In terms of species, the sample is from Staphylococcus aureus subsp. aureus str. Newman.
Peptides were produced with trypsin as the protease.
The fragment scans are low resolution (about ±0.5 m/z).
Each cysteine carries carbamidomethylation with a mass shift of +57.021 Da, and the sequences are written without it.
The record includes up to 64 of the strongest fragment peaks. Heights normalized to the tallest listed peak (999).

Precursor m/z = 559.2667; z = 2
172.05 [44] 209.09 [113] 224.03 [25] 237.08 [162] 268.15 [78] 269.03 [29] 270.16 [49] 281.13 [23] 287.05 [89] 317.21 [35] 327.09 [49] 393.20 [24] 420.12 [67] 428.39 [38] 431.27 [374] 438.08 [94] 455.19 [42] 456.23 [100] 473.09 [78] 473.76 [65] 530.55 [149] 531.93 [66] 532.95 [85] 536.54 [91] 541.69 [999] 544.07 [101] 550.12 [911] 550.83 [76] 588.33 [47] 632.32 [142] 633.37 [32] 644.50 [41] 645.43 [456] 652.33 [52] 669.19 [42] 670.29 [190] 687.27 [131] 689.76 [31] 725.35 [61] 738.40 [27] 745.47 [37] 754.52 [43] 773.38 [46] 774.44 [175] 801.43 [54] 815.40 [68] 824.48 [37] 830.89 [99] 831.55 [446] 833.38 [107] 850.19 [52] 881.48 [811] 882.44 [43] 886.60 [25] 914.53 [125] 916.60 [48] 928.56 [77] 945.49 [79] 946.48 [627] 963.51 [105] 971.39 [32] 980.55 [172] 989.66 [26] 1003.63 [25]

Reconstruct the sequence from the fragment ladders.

With m/z 559.2667 and charge 2+, the precursor has a neutral mass of 1116.519 Da.

y ions read from the C-terminal end; the starting point is water plus a proton (19.018):
y? 268.15: +249.13 = a gap, left open
y? 431.27: +163.12 = Y
y? 645.43: +214.16 = possibly D + V, or L/I + T (order not shown)
y? 774.44: +129.01 = E
y? 831.55: +57.11 = G
y? 946.48: +114.93 = D
Mass difference, last y ion to MH+: 171.05 = possibly G + N (order not shown)

b series, read from the N-terminus, starting from a proton (1.007):
b2 172.05: +171.04 = possibly G + N (order not shown)
b3 287.05: +115.00 = D
b? 473.09: +186.04 = possibly W, or A + D, or E + G, or S + V (order not shown)
b? 588.33: +115.24 = D
b? 687.27: +98.94 = V
b? 963.51: +276.24 = possibly E + F, or E + M(+15.99), or L/I + Y (order not shown)
From the final b ion to the full peptide (MH+, water subtracted): 136.01 = a gap, left open

From b 963.51, y 268.15 and the neutral mass: 113.13 = L/I

That gives [171.04 Da]DGEDVYL[136.01 Da]; these steps do not settle the rest. Each L may be isoleucine.

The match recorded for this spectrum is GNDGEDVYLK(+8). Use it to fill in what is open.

171.04 Da is GN, whose residues add up to 171.064.
136.01 Da is K(+8), whose residues add up to 136.109.
The whole peptide comes to 1116.518 Da, against 1116.519 measured.

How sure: 99%
Peaks accounted for: 172.05: b2 | 268.15: y2 | 270.16: b3-NH3 | 287.05: b3 | 327.09: b4-NH3 | 431.27: y3 | 455.19: b5-H2O | 456.23: b5-NH3 | 473.09: b5 | 473.76: y8++ | 530.55: y4 or y9++ | 550.12: precursor-H2O++ | 588.33: b6 | 645.43: y5 | 669.19: b7-H2O | 670.29: b7-NH3 | 687.27: b7 | 774.44: y6 | 831.55: y7 | 833.38: b8-NH3 | 928.56: y8-H2O | 945.49: b9-H2O | 946.48: y8 | 963.51: b9